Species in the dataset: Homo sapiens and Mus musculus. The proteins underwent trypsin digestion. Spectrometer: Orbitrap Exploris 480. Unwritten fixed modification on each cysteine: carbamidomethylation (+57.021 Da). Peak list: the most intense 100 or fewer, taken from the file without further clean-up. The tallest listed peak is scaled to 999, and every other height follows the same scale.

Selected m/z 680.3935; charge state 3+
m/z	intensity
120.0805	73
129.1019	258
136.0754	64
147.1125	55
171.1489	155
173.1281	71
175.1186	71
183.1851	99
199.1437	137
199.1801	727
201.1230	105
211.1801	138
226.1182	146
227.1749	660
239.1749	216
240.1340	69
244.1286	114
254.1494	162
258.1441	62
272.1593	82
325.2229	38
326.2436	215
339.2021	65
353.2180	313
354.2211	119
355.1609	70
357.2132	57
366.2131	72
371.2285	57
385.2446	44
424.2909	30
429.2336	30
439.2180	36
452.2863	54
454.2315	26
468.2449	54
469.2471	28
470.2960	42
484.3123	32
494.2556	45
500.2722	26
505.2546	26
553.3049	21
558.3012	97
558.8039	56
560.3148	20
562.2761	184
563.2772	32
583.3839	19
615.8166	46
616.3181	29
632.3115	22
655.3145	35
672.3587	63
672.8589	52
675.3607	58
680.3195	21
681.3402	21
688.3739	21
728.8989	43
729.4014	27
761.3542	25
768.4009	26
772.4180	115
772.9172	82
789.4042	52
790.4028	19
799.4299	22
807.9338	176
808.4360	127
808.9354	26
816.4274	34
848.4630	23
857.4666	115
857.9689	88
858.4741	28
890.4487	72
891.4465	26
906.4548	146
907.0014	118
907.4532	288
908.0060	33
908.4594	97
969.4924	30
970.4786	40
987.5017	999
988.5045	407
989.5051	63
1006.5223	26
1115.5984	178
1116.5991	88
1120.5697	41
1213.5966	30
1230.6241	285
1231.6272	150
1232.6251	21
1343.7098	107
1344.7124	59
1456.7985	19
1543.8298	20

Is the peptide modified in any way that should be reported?
Modifications to report: none.

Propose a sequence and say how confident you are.
LIVVASLIDKPTNLGGLCR, confident

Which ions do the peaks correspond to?
  175.1186 y1
  505.2546 y4
  562.2761 y5
  675.3607 y6
  789.4042 y7
  890.4487 y8
  987.5017 y9
  494.2556 y9++
  1115.5984 y10
  558.3012 y10++
  1230.6241 y11
  615.8166 y11++
  1343.7098 y12
  672.3587 y12++
  1456.7985 y13
  728.8989 y13++
  1543.8298 y14
  772.4180 y14++
  807.9338 y15++
  857.4666 y16++
  907.0014 y17++
  227.1749 b2
  326.2436 b3
  583.3839 b6
  969.4924 y9-H2O
  970.4786 y9-NH3
  1213.5966 y11-NH3
  848.4630 y16-H2O++
  199.1801 a2
  171.1489 int. VV-CO
  173.1281 int. SL-CO
  199.1437 int. VV
  201.1230 int. SL
  240.1340 int. VAS-H2O
  244.1286 int. DK
  254.1494 int. ASL-H2O
  258.1441 int. VAS
  272.1593 int. ASL
  357.2132 int. IDK
  371.2285 int. VASL
  385.2446 int. ASLI
  429.2336 int. SLID
  470.2960 int. LIDK
  558.8039 y10++ M+1
  563.2772 y5 M+1
  616.3181 y11++ M+1
  672.8589 y12++ M+1
  729.4014 y13++ M+1
  772.9172 y14++ M+1
  790.4028 y7 M+1
  808.4360 y15++ M+1
  808.9354 y15++ M+2
  857.9689 y16++ M+1
  858.4741 y16++ M+2
  891.4465 y8 M+1
  988.5045 y9 M+1
  989.5051 y9 M+2
  1116.5991 y10 M+1
  1231.6272 y11 M+1
  1232.6251 y11 M+2
  1344.7124 y12 M+1